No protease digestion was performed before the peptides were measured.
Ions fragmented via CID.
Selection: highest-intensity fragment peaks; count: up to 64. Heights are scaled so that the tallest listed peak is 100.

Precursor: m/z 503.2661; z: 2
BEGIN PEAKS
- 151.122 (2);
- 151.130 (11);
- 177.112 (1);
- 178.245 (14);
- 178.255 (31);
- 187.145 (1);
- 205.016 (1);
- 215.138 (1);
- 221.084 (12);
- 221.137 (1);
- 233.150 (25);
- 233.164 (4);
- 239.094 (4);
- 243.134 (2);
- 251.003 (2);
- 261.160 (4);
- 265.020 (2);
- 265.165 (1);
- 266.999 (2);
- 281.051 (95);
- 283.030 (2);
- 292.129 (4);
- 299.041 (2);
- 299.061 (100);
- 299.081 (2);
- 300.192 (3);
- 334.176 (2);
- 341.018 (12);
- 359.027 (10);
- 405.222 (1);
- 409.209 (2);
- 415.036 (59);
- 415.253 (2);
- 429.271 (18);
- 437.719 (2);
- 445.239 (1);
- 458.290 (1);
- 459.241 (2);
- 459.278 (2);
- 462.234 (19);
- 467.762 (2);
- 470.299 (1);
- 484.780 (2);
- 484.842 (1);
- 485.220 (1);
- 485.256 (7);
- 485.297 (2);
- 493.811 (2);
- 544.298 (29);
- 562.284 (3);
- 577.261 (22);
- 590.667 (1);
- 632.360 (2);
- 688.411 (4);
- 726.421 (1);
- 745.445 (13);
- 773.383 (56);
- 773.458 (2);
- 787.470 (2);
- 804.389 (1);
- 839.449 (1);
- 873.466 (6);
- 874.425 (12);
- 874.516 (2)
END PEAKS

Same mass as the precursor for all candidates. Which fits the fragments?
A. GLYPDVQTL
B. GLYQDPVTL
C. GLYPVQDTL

Option B.

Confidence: 99%
Identified fragments:
233.150,y2
429.271,y4
544.298,y5
334.176,b3
462.234,b4
577.261,b5
773.383,b7
874.425,b8
215.138,y2-H2O